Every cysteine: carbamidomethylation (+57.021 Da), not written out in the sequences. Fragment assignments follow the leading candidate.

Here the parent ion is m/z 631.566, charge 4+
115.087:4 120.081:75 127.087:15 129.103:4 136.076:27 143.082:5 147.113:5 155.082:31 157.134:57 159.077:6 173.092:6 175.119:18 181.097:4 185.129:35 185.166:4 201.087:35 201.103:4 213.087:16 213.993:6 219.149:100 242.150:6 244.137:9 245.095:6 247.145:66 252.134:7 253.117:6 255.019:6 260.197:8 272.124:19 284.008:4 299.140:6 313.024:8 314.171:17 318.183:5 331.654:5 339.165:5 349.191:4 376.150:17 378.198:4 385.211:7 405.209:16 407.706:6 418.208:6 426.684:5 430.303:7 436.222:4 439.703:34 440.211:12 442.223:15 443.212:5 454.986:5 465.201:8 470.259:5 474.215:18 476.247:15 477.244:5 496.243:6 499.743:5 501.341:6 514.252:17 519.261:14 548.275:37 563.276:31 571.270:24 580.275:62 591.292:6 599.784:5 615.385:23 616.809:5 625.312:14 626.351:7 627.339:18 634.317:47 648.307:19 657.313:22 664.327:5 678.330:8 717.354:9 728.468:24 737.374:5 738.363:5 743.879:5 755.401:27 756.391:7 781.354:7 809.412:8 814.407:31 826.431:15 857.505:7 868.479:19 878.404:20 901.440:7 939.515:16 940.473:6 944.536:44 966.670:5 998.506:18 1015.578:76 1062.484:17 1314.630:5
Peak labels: y1 +R = 175.12 | y3 +TE = 405.21 | y4 +A = 476.25 | y5 +S = 563.28 | y6 +A = 634.32 | y7 +M(+15.99) = 781.35 | y8 +P = 878.40 | y8 2+ = 439.70 | y10 +PS = 1062.48 | y11 2+ +P = 580.28 | y13 2+ +PG = 657.31 | b2 +AL = 185.13 | b3 +E = 314.17 | b4 +A = 385.21 | b5 +E = 514.25 | b6 +L = 627.34 | b7 +Q = 755.40 | b8 +L = 868.48 | b9 +A = 939.52 | y7-CH4SO = 717.35 | y8-CH4SO = 814.41 | y8-CH4SO 2+ = 407.71 | y9-CH4SO = 901.44 | y9-H2O 2+ = 474.22 | y11-CH4SO 2+ = 548.28 | y11-H2O 2+ = 571.27 | y12-H2O 2+ = 599.78 | y13-CH4SO 2+ = 625.31 | y13-H2O 2+ = 648.31 | b5-H2O = 496.24 | b7-H2O = 737.37 | b7-NH3 = 738.36 | a2 = 157.13 | PGP internal = 252.13 | AAE internal = 272.12 | GPPS internal = 339.17 | PGPPS internal = 436.22 | LEAE internal = 443.21
Top hit: ALEAELQLAAEAPGPPSPM(+15.99)ASATER (prob. 99%)
Modified residues: oxidation on M19
Formula: C107H175N29O39S
Share of listed intensity explained: 45%
Species: Homo sapiens
Neutral mass: 2522.235 Da

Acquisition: The material is from Homo sapiens. Digest: trypsin. For these spectra the fragmentation method was HCD.